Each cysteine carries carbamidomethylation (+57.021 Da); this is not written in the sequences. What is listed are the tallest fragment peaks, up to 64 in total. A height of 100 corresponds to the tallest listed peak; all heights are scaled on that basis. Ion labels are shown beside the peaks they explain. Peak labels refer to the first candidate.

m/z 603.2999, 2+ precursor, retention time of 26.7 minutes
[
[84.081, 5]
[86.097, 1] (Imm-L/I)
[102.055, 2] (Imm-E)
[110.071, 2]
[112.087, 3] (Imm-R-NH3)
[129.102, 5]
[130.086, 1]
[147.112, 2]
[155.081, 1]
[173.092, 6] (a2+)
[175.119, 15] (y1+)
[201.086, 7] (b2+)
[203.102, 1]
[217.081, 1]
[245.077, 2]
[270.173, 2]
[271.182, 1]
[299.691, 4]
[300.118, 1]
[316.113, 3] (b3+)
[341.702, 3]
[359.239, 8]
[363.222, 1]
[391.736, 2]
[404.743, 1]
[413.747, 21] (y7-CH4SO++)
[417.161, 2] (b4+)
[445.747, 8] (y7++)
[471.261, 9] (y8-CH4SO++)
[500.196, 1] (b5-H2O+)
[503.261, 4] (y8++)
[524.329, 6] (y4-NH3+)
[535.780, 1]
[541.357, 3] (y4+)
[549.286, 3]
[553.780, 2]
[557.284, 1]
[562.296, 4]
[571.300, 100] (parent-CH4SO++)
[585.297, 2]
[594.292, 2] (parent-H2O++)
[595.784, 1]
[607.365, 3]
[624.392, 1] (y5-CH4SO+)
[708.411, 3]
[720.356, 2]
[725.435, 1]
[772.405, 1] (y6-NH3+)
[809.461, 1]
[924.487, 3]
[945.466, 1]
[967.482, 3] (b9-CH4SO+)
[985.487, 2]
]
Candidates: {"AEDTTM[+15.9949]PIRR": 0.99}
Modified residues: oxidation on M6; Molecular formula: C48H84N16O18S; Monoisotopic mass: 1204.5870 Da; Precursor error: -1.5 ppm; Cleavages seen: 5 of 9; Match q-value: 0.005

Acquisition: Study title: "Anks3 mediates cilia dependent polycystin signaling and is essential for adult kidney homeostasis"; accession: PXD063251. Sample: Mus musculus. Recorded for this sample: strain: Pkd1 flox/flox; Pax8rtTA; TetOCre; material: primary kidney cell culture; extract: anti-Anks3 immunoprecipitate, 75 kDa gel band. Protease for the digest: trypsin. The mass spectrometer used for acquisition was Q Exactive Plus.